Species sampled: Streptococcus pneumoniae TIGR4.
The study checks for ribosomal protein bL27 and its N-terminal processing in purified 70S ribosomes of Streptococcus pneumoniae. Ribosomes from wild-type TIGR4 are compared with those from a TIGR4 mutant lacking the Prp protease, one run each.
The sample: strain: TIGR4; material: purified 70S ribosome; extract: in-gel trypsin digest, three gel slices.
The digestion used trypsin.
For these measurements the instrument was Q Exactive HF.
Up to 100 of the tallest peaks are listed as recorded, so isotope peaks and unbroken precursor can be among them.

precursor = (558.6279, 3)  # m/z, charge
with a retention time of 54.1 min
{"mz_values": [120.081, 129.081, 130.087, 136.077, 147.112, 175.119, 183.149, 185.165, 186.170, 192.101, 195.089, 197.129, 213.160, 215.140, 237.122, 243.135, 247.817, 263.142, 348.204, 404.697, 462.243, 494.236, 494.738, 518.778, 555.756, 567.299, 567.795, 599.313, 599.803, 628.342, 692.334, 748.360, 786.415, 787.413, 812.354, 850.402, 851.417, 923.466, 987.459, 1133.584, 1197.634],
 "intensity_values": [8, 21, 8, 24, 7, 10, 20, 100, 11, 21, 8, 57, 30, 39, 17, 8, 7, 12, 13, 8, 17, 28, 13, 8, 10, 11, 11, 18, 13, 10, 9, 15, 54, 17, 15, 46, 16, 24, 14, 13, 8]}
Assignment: IVYTPLHGTGEM[+15.9949]LAR, 0.90
Elemental formula: C74H120N20O22S | Calculated monoisotopic mass: 1672.8607 Da | Mass error: +0.7 ppm | Explained intensity: 44% | Cleavages seen: 6 of 14 | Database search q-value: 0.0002 | Protein match: Phosphoglucomutase (pgm, A0A0H2UQR8) | Species: Streptococcus pneumoniae | Order taken from the database: I1-V2, Y3-T4, P5-L6, G8-T9, G10-A14
Ion assignments: a2 at 185.165, y8 at 850.402, b2 at 213.160, y9²⁺ at 494.236, y9-CH4SO at 923.466, Imm-Y at 136.077, y11²⁺ at 599.313, y9 at 987.459, y9²⁺ 13C at 494.738, int PLH at 348.204, a2 13C at 186.170, y1 at 175.119, y6-CH4SO at 628.342, y6 at 692.334